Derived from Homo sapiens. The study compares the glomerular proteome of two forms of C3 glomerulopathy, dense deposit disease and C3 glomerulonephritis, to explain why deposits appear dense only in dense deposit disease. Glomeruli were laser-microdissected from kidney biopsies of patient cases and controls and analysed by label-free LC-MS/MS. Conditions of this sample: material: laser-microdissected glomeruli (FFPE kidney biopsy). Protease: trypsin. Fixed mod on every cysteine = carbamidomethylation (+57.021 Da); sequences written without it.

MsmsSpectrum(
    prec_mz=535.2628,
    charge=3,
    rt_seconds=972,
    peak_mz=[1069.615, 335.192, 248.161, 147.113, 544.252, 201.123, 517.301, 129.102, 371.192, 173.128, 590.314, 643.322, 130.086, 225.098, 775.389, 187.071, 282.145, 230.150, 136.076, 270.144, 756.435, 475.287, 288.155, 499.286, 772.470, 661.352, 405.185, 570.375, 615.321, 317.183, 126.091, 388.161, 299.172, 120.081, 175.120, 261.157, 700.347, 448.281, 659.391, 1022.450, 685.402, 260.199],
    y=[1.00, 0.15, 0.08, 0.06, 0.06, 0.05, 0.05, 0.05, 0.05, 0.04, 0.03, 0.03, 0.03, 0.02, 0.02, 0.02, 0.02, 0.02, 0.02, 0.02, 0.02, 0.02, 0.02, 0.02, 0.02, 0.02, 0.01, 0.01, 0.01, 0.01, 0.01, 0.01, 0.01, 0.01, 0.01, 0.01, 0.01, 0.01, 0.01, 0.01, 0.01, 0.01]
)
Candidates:
1. SHYK[Formyl]VGENADSQIK (prob. 0.90)
Error: +1.7 ppm
Intensity explained: 19%
Cleavages seen: 11 of 13
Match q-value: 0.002
Protein match: Histone H1.0 (H1-0, P07305)
Taxon: Homo sapiens
Measured neutral mass: 1602.767 Da
Peak annotations:
147.113 → y1
260.199 → y2
475.287 → y4
590.314 → y5
661.352 → y6
775.389 → y7
225.098 → b2
388.161 → b3
544.252 → b4
643.322 → b5
700.347 → b6
129.102 → y1-H2O
130.086 → y1-NH3
615.321 → a5
136.076 → imm Y